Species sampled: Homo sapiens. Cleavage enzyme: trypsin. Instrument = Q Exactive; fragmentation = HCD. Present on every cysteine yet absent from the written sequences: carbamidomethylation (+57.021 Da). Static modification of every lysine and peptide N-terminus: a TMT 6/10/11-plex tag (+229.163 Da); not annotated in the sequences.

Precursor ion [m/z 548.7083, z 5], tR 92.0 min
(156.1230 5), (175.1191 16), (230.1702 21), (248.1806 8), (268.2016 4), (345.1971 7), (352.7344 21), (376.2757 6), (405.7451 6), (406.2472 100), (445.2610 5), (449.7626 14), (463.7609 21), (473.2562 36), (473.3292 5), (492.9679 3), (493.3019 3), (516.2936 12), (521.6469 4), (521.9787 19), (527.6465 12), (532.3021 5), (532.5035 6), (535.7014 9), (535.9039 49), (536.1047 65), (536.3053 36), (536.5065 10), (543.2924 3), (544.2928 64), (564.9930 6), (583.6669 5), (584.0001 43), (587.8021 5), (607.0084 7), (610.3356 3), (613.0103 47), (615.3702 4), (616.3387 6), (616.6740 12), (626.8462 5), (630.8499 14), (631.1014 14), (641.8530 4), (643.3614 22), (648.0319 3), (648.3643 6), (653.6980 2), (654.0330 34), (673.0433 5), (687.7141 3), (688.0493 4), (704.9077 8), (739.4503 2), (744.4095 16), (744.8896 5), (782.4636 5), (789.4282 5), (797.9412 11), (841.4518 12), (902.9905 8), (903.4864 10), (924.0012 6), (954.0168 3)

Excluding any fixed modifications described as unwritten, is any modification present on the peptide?
Yes, it carries oxidation on M5.

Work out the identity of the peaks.
precursor-CH4SO(5+) isotope	536.1047
b3	544.2928
precursor-CH4SO(5+)	535.9039
y14(3+)	613.0103
y13(3+)	584.0001
precursor-CH4SO(5+) 2nd isotope	536.3053
b2	473.2562
b4	643.3614
cleaved tag	230.1702
y4(2+)	352.7344
y11(3+)	521.9787
y1	175.1191
a3	516.2936
precursor-CH4SO(5+) 3rd isotope	536.5065
b6	903.4864
b1	345.1971
y12(3+)	564.9930
y11(2+)	782.4636
a2	445.2610
a4	615.3702
y10(3+) isotope	493.3019
y10(3+)	492.9679

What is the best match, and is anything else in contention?
* DQAVM[Oxidation]ISGESGAGKTEATKR (90%)

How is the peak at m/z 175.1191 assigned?
m/z 175.1191 represents y1, namely the last residue (R), charge 1+.